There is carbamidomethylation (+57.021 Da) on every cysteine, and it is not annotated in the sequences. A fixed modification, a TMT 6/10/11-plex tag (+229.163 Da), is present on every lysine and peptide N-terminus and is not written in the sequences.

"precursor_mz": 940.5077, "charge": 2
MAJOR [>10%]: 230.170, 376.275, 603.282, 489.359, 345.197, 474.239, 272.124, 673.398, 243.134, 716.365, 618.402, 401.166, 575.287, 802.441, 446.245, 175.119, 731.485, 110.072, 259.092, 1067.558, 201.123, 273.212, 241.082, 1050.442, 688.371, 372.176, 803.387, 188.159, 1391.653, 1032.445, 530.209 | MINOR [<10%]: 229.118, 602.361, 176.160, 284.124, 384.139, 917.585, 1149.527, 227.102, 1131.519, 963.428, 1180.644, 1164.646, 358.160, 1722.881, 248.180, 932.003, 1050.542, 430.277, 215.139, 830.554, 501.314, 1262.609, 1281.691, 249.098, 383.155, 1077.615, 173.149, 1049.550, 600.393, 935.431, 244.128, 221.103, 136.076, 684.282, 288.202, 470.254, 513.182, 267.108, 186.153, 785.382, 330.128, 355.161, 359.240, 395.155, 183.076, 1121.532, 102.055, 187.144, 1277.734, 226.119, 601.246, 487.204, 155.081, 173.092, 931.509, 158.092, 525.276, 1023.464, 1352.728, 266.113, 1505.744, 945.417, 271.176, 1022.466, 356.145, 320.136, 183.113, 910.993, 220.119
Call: DEELSCSVLELK
Est. probability: 0.99
Modified residues: only the fixed ones
Molecular formula: C75[13C]8H140N16[15N]2O28S
Mass error: -0.3 ppm
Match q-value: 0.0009
Residues whose order the peaks leave open: none
Interpreted peaks: 376.275 = y_1; 489.359 = y_2; 618.402 = y_3; 731.485 = y_4; 830.554 = y_5; 917.585 = y_6; 1077.615 = y_7; 1164.646 = y_8; 1277.734 = y_9; 345.197 = b_1; 474.239 = b_2; 603.282 = b_3; 716.365 = b_4; 963.428 = b_6; 1149.527 = b_8; 1262.609 = b_9; 1391.653 = b_10; 600.393 = y_3-H2O; 785.382 = b_5-H2O; 945.417 = b_6-H2O; 1032.445 = b_7-H2O; 1131.519 = b_8-H2O; 446.245 = a_2; 575.287 = a_3; 688.371 = a_4; 935.431 = a_6; 1121.532 = a_8; 931.509 = parent-H2O++; 183.113 = LS-H2O internal; 201.123 = LS internal; 215.139 = EL-CO internal; 241.082 = EE-H2O internal; 243.134 = EL internal; 259.092 = EE internal; 372.176 = EEL internal; 102.055 = imm. E; 230.170 = intact tag; 932.003 = parent-H2O++ iso1

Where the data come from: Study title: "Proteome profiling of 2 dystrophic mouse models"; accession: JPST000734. Taxonomy: Mus musculus. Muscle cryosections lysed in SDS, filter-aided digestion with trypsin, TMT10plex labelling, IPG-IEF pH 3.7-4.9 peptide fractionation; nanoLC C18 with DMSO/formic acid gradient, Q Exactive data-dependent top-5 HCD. The sample: strain: C57BL/6 background; material: tibialis anterior muscle; health: mixed: healthy and Duchenne muscular dystrophy models; time: 16 weeks of age; multiplexed genotypes: wild type, mdx, mdx52 (3 mice each); fraction: IEF fraction 14. Proteins were proteolysed with trypsin. Mass spectrometer: Q Exactive. Fragmentation method: HCD.